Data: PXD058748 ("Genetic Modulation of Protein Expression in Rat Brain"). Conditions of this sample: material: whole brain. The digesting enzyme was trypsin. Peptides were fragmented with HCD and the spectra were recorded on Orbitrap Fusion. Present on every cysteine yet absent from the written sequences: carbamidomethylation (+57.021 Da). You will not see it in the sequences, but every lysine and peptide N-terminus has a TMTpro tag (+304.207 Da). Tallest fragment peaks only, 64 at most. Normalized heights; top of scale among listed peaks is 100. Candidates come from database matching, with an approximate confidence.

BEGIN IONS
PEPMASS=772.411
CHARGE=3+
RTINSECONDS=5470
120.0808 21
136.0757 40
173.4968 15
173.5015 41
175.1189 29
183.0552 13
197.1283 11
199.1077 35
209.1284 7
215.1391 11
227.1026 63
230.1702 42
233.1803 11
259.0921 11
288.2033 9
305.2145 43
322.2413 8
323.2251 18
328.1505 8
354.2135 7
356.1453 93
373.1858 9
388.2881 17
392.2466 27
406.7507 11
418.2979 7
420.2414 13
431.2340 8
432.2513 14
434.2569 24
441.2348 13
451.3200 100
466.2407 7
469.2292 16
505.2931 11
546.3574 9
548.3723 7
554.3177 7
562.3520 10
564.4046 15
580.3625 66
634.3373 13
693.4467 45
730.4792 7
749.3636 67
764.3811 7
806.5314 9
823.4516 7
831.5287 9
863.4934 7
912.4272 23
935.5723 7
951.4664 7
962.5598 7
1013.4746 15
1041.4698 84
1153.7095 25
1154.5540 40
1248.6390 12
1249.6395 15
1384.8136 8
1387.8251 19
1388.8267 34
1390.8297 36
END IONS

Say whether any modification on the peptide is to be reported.
The answer is no.

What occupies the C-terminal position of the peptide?
K, lysine.

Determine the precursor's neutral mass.
Taking the proton mass 1.00728 off the m/z and then multiplying by 3 gives 2314.211 Da.

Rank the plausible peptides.
EAEDYELPEEILEK (prob. 0.99)

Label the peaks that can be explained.
136.0757	Y immonium
305.2145	cleaved tag
356.1453	int PEE
434.2569	b1
451.3200	y1
469.2292	int ELPE
505.2931	b2
562.3520	y2-H2O
580.3625	y2
634.3373	b3
693.4467	y3
749.3636	b4
806.5314	y4
912.4272	b5
935.5723	y5
1013.4746	a6
1041.4698	b6
1154.5540	b7

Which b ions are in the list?
b1, b2, b3, b4, b5, b6 and b7.

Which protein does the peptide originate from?
Disks large-associated protein 3 (Dlgap3, P97838), residues 817 to 830.

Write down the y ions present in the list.
y1, y2, y3, y4 and y5.

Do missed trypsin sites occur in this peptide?
Zero.